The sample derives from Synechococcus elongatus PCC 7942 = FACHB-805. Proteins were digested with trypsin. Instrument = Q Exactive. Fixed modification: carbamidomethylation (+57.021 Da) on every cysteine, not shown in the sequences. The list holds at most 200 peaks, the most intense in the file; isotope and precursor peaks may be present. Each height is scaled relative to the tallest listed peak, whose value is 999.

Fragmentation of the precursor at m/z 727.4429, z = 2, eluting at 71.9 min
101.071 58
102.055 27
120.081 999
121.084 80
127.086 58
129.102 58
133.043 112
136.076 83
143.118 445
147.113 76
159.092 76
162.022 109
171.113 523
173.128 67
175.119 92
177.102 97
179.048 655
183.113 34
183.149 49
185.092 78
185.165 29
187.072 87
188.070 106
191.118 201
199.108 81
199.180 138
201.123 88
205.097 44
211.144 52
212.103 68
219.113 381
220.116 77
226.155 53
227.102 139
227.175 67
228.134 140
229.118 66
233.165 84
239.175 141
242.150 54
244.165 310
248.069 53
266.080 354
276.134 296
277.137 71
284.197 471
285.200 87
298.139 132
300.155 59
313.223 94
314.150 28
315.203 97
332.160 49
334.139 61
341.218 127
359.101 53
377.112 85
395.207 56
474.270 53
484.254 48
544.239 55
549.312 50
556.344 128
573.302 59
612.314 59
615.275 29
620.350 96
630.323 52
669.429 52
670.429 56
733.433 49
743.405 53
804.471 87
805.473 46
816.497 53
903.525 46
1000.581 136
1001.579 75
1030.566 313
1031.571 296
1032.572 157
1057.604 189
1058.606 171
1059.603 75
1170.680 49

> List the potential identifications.
GILLGPSFLGAIAPK [near certain]

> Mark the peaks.
120.081 = immonium F; 121.084 = immonium F M+1; 129.102 = y1-H2O; 143.118 = a2; 147.113 = y1; 171.113 = b2; 226.155 = y2-H2O; 242.150 = internal LGA; 244.165 = y2; 284.197 = b3; 285.200 = b3 M+1; 314.150 = internal PSF-H2O; 315.203 = y3; 332.160 = internal PSF; 556.344 = y6; 573.302 = internal PSFLGA; 669.429 = y7; 816.497 = y8; 903.525 = y9; 1000.581 = y10; 1001.579 = y10 M+1; 1057.604 = y11; 1058.606 = y11 M+1; 1059.603 = y11 M+2; 1170.680 = y12

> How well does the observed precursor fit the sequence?
Theoretical m/z 727.4425; mass error +0.6 ppm.